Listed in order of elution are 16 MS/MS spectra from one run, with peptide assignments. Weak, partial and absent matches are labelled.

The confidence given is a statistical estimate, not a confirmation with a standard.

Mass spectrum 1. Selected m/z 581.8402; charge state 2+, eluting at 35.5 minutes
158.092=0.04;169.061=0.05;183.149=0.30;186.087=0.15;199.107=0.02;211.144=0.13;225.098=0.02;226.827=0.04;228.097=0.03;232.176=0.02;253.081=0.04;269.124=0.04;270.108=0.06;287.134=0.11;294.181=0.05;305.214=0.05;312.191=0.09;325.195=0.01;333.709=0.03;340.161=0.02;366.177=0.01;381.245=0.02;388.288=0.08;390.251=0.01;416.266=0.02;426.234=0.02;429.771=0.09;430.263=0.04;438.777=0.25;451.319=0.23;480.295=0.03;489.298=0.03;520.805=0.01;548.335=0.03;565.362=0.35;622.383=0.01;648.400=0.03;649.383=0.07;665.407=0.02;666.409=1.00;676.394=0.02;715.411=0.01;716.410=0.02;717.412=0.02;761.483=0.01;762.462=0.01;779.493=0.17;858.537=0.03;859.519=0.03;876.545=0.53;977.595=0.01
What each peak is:
- y1+, 451.319
- y2+, 565.362
- y3+, 666.409
- y4+, 779.493
- y4++, 390.251
- y5+, 876.545
- y5++, 438.777
- y6+, 977.595
- y6++, 489.298
- b2+, 186.087
- b3+, 287.134
- y2-NH3+, 548.335
- y3-H2O+, 648.400
- y3-NH3+, 649.383
- y4-H2O+, 761.483
- y4-NH3+, 762.462
- y4-H2O++, 381.245
- y5-H2O+, 858.537
- y5-NH3+, 859.519
- y5-H2O++, 429.771
- y5-NH3++, 430.263
- y6-H2O++, 480.295
- b2-NH3+, 169.061
- b3-H2O+, 269.124
- b3-NH3+, 270.108
- b4-H2O+, 366.177
- a2+, 158.092
- internal PI-CO, 183.149
- internal TP, 199.107
- internal PI, 211.144
- internal TPI-H2O, 294.181
- internal TPI, 312.191
- internal PITN, 426.234
- intact tag, 305.214
Sequence: NATPITNK[TMTpro]
Reliability: very high

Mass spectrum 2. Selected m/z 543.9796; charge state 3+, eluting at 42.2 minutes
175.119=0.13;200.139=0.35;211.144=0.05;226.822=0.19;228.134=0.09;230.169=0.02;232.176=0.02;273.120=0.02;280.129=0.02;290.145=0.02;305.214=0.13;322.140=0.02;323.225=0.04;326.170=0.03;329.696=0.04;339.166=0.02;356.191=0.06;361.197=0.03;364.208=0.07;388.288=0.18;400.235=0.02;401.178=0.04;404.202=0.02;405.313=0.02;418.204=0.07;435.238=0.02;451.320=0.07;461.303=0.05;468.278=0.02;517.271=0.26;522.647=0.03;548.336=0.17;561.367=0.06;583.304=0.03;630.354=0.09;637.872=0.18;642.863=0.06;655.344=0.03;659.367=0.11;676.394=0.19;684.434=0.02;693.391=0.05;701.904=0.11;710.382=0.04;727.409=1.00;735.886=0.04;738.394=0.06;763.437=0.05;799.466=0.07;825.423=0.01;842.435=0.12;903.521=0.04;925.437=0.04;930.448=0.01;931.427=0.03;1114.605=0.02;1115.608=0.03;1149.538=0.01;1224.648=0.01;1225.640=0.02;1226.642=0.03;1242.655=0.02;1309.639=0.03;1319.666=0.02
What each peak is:
- y1+, 175.119
- y2+, 290.145
- y3+, 418.204
- y4+, 517.271
- y5+, 630.354
- y6+, 727.409
- y6++, 364.208
- y7+, 842.435
- y8++, 637.872
- y9++, 701.904
- b2+, 228.134
- b3+, 356.191
- b5+, 903.521
- y2-NH3+, 273.120
- y3-NH3+, 401.178
- y6-NH3+, 710.382
- y9-NH3++, 693.391
- b3-NH3+, 339.166
- a2+, 200.139
- internal PI, 211.144
- internal DPI, 326.170
- internal K[TMTpro]D, 548.336
- internal QK[TMTpro], 561.367
- internal QK[TMTpro]D, 676.394
- intact tag, 305.214
Sequence: NLQK[TMTpro]DPIVQDR
Reliability: very high

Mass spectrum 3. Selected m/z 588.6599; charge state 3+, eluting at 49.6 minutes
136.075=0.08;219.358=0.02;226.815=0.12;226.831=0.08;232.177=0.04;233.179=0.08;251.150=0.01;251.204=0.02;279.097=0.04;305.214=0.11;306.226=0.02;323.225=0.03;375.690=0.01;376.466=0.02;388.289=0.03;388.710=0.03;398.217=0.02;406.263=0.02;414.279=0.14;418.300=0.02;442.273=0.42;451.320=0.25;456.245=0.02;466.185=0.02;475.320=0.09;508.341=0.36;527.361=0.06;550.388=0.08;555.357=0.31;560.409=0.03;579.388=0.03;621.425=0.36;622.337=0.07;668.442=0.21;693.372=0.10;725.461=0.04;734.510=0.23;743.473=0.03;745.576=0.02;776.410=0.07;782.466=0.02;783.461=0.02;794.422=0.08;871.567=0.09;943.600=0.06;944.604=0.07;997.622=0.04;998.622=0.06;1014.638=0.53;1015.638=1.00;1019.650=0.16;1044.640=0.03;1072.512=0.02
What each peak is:
- y1+, 451.320
- y2+, 550.388
- y3+, 621.425
- b1+, 406.263
- b3+, 622.337
- b4+, 693.372
- b5+, 794.422
- b7+, 1072.512
- b5-H2O+, 776.410
- imm(Y), 136.075
- intact tag, 305.214
Sequence: [TMTpro]-TSQ[Deamidated]ATYDAAVK[TMTpro]
Reliability: very high

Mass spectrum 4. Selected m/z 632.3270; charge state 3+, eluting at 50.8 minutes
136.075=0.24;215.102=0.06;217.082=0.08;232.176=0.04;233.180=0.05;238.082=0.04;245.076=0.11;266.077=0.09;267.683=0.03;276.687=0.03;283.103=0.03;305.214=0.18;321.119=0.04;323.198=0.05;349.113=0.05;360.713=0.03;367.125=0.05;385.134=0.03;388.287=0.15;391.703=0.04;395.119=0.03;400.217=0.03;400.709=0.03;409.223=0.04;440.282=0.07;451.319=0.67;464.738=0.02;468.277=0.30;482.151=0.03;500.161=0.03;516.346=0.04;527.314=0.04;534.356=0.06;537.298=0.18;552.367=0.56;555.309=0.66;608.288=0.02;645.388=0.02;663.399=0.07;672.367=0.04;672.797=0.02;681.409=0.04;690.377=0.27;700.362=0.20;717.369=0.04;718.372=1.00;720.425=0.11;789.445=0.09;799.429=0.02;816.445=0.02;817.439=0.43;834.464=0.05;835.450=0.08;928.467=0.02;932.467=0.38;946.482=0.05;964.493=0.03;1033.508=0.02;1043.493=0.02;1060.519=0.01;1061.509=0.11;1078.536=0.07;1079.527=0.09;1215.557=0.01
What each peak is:
- y1+, 451.319
- y2+, 552.367
- y2++, 276.687
- y3+, 663.399
- y4+, 720.425
- y4++, 360.713
- y5+, 834.464
- y7+, 1078.536
- b1+, 468.277
- b2+, 555.309
- b3+, 718.372
- b4+, 817.439
- b5+, 932.467
- b6+, 1061.509
- y2-H2O+, 534.356
- y2-H2O++, 267.683
- y3-H2O+, 645.388
- y3-H2O++, 323.198
- y5-H2O+, 816.445
- y5-NH3++, 409.223
- y6-NH3+, 946.482
- y7-H2O+, 1060.519
- b2-H2O+, 537.298
- b3-H2O+, 700.362
- b4-H2O+, 799.429
- b6-H2O+, 1043.493
- b8-NH3+, 1215.557
- a1+, 440.282
- a2+, 527.314
- a3+, 690.377
- a4+, 789.445
- a6+, 1033.508
- internal VD, 215.102
- internal DE-CO, 217.082
- internal DE, 245.076
- internal NGE[Dehydrated], 283.103
- imm(Y), 136.075
- intact tag, 305.214
Sequence: [TMTpro]-YSYVDENGE[Dehydrated]TK[TMTpro]
Reliability: moderate
Other possibilities: [TMTpro]-YSYVDENGET[Dehydrated]K[TMTpro], very low
Positional isomers that this scan does not fully resolve.

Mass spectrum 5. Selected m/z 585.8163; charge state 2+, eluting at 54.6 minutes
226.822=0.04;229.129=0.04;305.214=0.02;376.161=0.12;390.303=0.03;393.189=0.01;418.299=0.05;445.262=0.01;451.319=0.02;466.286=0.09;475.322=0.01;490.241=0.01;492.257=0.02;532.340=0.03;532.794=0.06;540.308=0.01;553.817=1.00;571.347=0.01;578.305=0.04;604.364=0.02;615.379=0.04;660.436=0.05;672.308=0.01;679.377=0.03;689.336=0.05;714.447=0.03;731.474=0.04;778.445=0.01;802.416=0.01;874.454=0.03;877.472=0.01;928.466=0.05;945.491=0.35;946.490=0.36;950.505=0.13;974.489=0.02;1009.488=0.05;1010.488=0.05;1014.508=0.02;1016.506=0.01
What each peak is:
- y2+, 393.189
- y3+, 492.257
- b1+, 418.299
- b2+, 475.322
- b3+, 532.340
- b4+, 679.377
- b5+, 778.445
- y2-NH3+, 376.161
- y6-CH4SO+, 689.336
- b4-CH4SO+, 615.379
- b5-CH4SO+, 714.447
- a1+, 390.303
- p-CH4SO++, 553.817
- intact tag, 305.214
Sequence: [TMTpro]-LGGM[Oxidation]VW[Dioxidation]R
Reliability: low

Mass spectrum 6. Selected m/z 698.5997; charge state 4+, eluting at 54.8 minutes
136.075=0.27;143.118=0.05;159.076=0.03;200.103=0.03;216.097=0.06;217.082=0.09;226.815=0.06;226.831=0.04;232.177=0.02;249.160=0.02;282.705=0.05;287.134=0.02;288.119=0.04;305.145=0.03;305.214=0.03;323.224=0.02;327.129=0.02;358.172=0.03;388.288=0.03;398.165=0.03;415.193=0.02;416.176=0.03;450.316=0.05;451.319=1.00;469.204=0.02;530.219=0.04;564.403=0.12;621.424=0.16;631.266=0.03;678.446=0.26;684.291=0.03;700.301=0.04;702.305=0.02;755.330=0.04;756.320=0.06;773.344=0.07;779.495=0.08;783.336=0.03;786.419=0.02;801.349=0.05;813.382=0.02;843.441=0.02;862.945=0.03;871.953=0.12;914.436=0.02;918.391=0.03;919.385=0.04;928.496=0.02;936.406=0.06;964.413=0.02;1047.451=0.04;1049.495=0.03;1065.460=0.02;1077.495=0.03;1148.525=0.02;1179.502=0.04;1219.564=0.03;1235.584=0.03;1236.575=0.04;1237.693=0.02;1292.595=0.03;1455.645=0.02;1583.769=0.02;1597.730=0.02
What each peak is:
- y1+, 451.319
- y2+, 564.403
- y2++, 282.705
- y3+, 621.424
- y4+, 678.446
- y5+, 779.495
- y12++, 786.419
- y13++, 843.441
- y14++, 871.953
- y15++, 928.496
- b2+, 217.082
- b3+, 288.119
- b4+, 416.176
- b5+, 530.219
- b6+, 631.266
- b7+, 702.305
- b8+, 773.344
- b9+, 936.406
- b10+, 1049.495
- y14-H2O++, 862.945
- b4-H2O+, 398.165
- b7-H2O+, 684.291
- b8-H2O+, 755.330
- b8-NH3+, 756.320
- b9-H2O+, 918.391
- b9-NH3+, 919.385
- internal TG, 159.076
- internal AQ, 200.103
- internal NT, 216.097
- internal NTA, 287.134
- internal NTAA, 358.172
- internal AQNT, 415.193
- imm(Y), 136.075
- intact tag, 305.214
Sequence: TDAQNTAAYIGNGDRAETYTGGLK[TMTpro]
Reliability: very high

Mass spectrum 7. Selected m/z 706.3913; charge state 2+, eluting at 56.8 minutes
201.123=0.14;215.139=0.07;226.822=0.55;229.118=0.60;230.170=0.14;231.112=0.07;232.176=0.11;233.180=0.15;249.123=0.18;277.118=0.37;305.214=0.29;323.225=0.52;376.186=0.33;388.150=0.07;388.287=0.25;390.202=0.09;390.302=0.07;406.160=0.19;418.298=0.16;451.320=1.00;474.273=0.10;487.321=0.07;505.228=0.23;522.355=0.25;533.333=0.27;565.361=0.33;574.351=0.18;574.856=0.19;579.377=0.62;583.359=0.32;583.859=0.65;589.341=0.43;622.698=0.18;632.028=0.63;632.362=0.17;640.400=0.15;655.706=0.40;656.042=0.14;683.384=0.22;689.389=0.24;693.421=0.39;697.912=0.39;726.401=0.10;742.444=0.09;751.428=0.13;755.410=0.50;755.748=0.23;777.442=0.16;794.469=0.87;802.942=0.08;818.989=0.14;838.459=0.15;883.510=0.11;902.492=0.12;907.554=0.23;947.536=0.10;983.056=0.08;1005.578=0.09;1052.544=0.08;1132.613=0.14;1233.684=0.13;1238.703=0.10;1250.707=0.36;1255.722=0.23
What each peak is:
- y1+, 451.320
- y2+, 522.355
- y3+, 579.377
- y4+, 693.421
- y5+, 794.469
- y6+, 907.554
- b2+, 229.118
- b3+, 376.186
- b4+, 505.228
- y5-NH3+, 777.442
- a2+, 201.123
- internal EFE-H2O, 388.150
- internal FEI, 390.202
- internal EFE, 406.160
- intact tag, 305.214
Sequence: VEFEITNGAK[TMTpro]
Reliability: very high

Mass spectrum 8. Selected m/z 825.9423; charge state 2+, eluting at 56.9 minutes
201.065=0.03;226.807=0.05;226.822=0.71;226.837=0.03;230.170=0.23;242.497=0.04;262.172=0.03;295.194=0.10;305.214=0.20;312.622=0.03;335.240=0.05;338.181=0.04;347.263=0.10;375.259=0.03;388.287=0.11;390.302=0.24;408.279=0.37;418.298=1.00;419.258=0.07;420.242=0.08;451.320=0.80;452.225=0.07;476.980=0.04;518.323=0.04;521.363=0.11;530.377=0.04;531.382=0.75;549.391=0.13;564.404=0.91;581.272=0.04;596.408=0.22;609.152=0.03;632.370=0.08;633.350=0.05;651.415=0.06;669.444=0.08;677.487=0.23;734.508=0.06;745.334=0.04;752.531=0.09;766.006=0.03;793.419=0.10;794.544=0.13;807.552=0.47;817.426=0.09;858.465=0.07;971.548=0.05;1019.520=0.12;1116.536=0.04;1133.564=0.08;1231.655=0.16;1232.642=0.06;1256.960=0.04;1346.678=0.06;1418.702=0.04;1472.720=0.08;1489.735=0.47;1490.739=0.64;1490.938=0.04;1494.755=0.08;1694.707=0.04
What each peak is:
- y2+, 338.181
- y3+, 452.225
- y4+, 581.272
- y6+, 793.419
- y8+, 1019.520
- y9+, 1133.564
- y10+, 1232.642
- b1+, 419.258
- b2+, 518.323
- b3+, 632.370
- b5+, 858.465
- b6+, 971.548
- y9-NH3+, 1116.536
- p-NH3++, 817.426
- intact tag, 305.214
Sequence: [TMTpro]-NVNPQ[Deamidated]IVENYR
Reliability: high

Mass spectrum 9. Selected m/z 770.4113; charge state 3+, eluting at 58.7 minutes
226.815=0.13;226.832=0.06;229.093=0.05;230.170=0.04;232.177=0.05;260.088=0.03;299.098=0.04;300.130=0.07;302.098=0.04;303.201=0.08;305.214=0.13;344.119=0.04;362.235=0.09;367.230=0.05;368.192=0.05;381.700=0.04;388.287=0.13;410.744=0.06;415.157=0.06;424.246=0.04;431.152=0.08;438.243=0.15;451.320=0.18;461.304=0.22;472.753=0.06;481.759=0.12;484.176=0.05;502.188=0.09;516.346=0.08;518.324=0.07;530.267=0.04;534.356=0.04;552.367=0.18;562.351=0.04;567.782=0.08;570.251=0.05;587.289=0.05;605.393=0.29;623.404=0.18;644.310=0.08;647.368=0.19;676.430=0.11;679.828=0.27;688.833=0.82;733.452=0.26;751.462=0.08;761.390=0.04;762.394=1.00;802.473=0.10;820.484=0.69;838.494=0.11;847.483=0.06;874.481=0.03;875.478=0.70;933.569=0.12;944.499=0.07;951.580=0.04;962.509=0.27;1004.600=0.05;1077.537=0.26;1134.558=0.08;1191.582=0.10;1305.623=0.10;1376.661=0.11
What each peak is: no assignments
Sequence: not identified

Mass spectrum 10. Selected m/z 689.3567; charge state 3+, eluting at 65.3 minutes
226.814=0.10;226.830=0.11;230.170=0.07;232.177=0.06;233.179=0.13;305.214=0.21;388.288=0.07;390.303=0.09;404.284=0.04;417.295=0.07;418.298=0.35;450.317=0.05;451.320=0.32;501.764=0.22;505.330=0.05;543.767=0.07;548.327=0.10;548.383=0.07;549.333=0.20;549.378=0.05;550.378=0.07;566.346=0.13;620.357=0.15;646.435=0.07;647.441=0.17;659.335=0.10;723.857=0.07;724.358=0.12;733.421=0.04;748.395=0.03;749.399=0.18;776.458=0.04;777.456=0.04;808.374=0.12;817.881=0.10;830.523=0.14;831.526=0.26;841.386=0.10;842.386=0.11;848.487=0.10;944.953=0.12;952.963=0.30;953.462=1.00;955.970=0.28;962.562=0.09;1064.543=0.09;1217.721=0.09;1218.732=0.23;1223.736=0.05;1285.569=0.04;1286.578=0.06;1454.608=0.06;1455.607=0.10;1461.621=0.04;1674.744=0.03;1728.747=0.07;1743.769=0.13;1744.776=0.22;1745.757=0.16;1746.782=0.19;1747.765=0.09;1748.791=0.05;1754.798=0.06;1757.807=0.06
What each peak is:
- y1+, 451.320
- y6++, 501.764
- y9++, 659.335
- y10++, 723.857
- b1+, 418.298
- b2+, 505.330
- b3+, 620.357
- b4+, 749.399
- b7+, 1064.543
- a1+, 390.303
- intact tag, 305.214
- y10++ isotope, 724.358
Sequence: [TMTpro]-LSDEVTDSPMVDK[TMTpro] + a sodium ion in place of a proton (+21.982 Da) (site open)
Reliability: high

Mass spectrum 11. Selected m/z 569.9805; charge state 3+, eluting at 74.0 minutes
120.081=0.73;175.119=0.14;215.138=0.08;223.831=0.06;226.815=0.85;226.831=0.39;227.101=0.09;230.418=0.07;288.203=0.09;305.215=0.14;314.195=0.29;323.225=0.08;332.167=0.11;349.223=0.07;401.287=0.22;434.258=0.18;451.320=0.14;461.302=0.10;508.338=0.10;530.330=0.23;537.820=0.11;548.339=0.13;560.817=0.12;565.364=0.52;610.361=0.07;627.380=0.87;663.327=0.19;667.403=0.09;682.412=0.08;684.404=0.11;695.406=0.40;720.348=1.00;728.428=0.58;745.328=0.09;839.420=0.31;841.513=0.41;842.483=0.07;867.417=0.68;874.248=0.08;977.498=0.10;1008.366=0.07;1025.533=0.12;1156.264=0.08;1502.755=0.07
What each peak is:
- y1+, 175.119
- y2+, 288.203
- y3+, 401.287
- y4+, 530.330
- y5+, 627.380
- y5++, 314.195
- y6+, 728.428
- y7+, 841.513
- b1+, 434.258
- b3+, 663.327
- b4+, 720.348
- b5+, 867.417
- y5-NH3+, 610.361
- a5+, 839.420
- internal IT, 215.138
- internal PE, 227.101
- imm(F), 120.081
- intact tag, 305.215
Sequence: [TMTpro]-ENN[Deamidated]GFITPEIIR
Reliability: high
Other possibilities: [TMTpro]-EN[Deamidated]NGFITPEIIR, very low
Positional isomers that this scan does not fully resolve.

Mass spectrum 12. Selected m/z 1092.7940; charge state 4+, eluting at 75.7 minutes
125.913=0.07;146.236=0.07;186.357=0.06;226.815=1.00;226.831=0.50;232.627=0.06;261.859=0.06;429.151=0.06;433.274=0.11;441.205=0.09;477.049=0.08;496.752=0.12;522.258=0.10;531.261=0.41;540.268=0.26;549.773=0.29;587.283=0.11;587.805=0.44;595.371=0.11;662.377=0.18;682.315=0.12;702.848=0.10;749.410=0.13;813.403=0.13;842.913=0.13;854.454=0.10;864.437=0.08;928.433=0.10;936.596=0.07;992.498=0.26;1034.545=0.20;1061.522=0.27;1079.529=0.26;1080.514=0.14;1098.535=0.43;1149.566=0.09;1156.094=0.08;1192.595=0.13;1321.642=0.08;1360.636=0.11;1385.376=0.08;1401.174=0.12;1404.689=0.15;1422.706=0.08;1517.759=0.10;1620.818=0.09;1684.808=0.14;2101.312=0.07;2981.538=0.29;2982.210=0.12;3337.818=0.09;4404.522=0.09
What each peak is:
- y14++, 864.437
- b7+, 1098.535
- b12+, 1684.808
- b27++, 1620.818
- b7-H2O+, 1080.514
Sequence: [TMTpro]-GFMEVETPMMQVIPGGASARPFITHHNALDLDM[Oxidation]YLR at M+3
Reliability: very low
Other possibilities: [TMTpro]-GFMEVETPMMQVIPGGASARPFITHHN[Deamidated]ALDLDM[Oxidation]YLR at M+2, very low
The extra dalton could be deamidation or an isotope peak.

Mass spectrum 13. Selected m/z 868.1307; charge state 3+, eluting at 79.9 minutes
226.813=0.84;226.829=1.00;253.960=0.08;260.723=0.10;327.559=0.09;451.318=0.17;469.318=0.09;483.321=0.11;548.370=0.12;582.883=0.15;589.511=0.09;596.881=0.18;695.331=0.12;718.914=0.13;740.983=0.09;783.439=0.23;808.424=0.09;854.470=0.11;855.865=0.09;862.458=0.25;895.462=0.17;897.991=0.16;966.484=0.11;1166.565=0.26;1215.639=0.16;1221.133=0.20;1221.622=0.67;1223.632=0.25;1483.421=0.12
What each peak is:
- y5+, 695.331
- y6+, 808.424
- y7+, 895.462
- y8+, 966.484
- y10+, 1166.565
- b3++, 483.321
- b5++, 596.881
- b7++, 718.914
- b8++, 783.439
- b10++, 854.470
- b11++, 897.991
- p-NH3+++, 862.458
Sequence: [TMTpro]-EK[TMTpro]VNLEDEAASIIYQ[Deamidated]DR
Reliability: high

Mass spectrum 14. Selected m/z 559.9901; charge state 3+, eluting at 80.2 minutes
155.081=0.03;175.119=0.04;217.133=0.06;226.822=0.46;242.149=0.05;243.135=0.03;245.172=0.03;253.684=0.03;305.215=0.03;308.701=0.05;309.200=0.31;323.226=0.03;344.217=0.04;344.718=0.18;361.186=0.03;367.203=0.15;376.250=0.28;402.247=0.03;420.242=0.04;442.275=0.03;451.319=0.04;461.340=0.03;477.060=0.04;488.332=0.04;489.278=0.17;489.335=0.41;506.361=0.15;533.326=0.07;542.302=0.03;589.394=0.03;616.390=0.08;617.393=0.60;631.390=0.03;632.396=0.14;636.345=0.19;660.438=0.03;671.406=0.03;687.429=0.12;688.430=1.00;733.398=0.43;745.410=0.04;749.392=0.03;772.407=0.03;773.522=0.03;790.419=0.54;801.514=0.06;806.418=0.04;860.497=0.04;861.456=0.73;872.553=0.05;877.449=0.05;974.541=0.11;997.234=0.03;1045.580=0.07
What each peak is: no assignments
Sequence: unidentified

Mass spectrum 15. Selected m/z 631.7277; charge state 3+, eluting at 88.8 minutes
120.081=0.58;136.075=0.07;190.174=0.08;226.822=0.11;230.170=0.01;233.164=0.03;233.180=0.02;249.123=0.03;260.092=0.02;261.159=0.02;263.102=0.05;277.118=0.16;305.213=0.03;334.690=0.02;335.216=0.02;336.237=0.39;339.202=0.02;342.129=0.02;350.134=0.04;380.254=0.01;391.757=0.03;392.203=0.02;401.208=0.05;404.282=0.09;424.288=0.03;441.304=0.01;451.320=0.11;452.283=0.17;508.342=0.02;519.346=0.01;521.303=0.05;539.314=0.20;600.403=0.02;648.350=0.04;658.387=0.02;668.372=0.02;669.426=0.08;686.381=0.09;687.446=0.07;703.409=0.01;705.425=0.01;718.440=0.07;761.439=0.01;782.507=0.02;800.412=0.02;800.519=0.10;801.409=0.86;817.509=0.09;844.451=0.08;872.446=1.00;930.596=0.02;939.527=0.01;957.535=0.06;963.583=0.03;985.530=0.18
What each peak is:
- y1+, 451.320
- y4+, 718.440
- y5+, 817.509
- y6+, 930.596
- b1+, 404.282
- b3+, 600.403
- b5+, 800.519
- b6+, 963.583
- b4-H2O+, 669.426
- b5-H2O+, 782.507
- imm(Y), 136.075
- intact tag, 305.213
Sequence: [TMTpro]-VPVSIYLVN[Ammonia-loss]GIK[TMTpro]
Reliability: low

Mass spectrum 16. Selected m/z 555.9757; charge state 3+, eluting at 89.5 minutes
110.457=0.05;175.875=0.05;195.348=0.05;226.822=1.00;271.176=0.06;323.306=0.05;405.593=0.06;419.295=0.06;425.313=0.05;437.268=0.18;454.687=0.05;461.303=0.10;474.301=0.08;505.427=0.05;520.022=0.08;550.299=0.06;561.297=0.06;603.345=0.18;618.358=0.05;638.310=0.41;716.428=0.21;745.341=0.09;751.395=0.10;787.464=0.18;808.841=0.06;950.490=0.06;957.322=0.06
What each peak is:
- y4+, 474.301
- y5+, 603.345
- y6+, 716.428
- y7+, 787.464
- b2+, 638.310
- b3+, 751.395
- b5+, 950.490
- y2-NH3+, 271.176
- p-NH3+++, 550.299
Sequence: [TMTpro]-DW[Dioxidation]LQAIESVIR
Reliability: high

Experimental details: Protease used: trypsin. Source instrument: Orbitrap Fusion Lumos.